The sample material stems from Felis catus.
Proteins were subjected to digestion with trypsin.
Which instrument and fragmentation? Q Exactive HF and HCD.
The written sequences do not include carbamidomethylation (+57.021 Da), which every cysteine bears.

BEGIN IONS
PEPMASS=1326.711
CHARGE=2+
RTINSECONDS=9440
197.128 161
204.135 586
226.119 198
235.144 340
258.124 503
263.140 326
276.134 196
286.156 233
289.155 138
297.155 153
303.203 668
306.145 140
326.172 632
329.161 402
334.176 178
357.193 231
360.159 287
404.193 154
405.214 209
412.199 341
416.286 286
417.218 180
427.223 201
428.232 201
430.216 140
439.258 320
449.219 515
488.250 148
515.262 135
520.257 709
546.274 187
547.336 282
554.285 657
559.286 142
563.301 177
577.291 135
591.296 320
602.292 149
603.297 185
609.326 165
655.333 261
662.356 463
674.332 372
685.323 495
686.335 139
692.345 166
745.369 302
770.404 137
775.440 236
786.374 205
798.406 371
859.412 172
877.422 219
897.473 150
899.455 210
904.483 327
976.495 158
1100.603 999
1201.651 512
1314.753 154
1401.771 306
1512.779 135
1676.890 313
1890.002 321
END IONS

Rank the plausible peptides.
* YVWAATAGGVFQSITPVEIDMIVGK, probability 99%

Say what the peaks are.
197.13: int(PV)
204.14: y2
235.14: a2
258.12: int(WA)
263.14: b2
276.13: int(FQ)
286.16: int(VW)
303.20: y3
326.17: int(PVE)
329.16: int(WAA)
357.19: int(VWA)
360.16: int(IDM)
416.29: y4
428.23: int(VWAA)
439.26: int(PVEI)
449.22: b3
520.26: b4
554.29: int(PVEID)
563.30: a5
591.30: b5
662.36: y6
674.33: b6-H2O
685.32: int(PVEIDM)
692.35: b6
745.37: b7-H2O
775.44: y7
859.41: b9-H2O
877.42: b9
904.48: y8
976.50: b10
1100.60: y10
1201.65: y11
1401.77: y13
1676.89: y15
1890.00: y18